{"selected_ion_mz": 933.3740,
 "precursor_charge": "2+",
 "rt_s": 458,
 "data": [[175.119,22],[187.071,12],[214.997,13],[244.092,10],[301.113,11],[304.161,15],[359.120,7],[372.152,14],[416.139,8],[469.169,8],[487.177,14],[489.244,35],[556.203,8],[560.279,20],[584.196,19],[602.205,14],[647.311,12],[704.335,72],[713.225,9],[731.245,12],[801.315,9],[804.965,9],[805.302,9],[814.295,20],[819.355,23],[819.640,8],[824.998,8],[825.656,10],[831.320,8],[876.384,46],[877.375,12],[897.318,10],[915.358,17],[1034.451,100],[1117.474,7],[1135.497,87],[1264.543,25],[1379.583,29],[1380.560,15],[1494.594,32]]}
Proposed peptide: AGGGEDDETTGGDGSAGQER
Conf.: 0.99
PTMs: none | Molecular formula: C69H108N24O37 | Theoretical neutral mass: 1864.7307 Da | Intensity explained: 75% | Bonds covered: 13 of 19
Marked peaks: {"1034.451": "y11", "1135.497": "y12", "704.335": "y7", "876.384": "y9", "489.244": "y4", "1494.594": "y15", "1264.543": "y13", "819.355": "y8", "175.119": "y1", "560.279": "y5", "584.196": "b7-H2O", "304.161": "y2", "602.205": "b7", "487.177": "b6", "372.152": "b5", "187.071": "internal GE", "731.245": "b8", "647.311": "y6", "301.113": "internal GGGE", "244.092": "internal GGE", "469.169": "b6-H2O", "359.120": "internal GGED"}

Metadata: The digest was prepared with trypsin. The peptide ions were fragmented by HCD; the mass spectrometer was Q Exactive HF.